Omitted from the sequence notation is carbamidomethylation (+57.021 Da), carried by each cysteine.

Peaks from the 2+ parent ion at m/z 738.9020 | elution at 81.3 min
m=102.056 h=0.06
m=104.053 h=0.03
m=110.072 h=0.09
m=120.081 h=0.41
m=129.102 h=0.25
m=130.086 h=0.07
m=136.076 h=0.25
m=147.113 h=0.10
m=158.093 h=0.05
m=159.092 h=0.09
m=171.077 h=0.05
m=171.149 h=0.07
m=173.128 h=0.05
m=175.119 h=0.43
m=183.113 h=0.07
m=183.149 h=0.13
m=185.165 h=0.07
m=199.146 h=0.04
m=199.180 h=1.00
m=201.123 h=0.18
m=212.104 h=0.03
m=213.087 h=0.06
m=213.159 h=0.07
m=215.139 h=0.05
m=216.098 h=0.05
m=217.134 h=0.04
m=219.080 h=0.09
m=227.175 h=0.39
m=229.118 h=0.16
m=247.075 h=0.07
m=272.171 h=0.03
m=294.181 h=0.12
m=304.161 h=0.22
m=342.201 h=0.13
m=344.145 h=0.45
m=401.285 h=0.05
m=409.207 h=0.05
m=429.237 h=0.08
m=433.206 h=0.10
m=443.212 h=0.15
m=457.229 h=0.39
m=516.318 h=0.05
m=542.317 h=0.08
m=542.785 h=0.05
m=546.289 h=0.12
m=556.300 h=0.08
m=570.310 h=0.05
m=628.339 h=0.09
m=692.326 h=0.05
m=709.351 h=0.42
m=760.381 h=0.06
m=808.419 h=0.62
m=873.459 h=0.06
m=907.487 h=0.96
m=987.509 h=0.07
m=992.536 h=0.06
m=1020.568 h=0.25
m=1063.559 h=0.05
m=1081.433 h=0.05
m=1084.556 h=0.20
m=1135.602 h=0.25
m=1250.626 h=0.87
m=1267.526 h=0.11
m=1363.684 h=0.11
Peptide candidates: {"IIDDIVVYLEER": "secure, 99%"}
Mods: none
Calculated monoisotopic mass: 1475.7872 Da
Precursor error: +1.5 ppm
Bonds covered: 10 of 11
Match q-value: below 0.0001
Order taken from the database: none
Identified fragments:
175.119  y1
304.161  y2
433.206  y3
546.289  y4
709.351  y5
808.419  y6
907.487  y7
1020.568  y8
1135.602  y9
1250.626  y10
227.175  b2
342.201  b3
457.229  b4
570.310  b5
158.093  y1-NH3
692.326  y5-NH3
199.180  a2
429.237  a4
542.317  a5
171.149  internal-VV-CO
185.165  internal-IV-CO
199.146  internal-VV
201.123  internal-ID-CO
213.159  internal-IV
229.118  internal-ID
344.145  internal-IDD
443.212  internal-DDIV
102.056  immonium E
136.076  immonium Y

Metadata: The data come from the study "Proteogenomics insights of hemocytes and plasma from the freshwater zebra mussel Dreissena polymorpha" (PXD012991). Species sampled: Dreissena polymorpha. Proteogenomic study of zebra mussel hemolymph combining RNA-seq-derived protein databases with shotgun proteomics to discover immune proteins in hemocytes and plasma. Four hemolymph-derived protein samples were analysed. The digestion used trypsin. The data come from Q Exactive.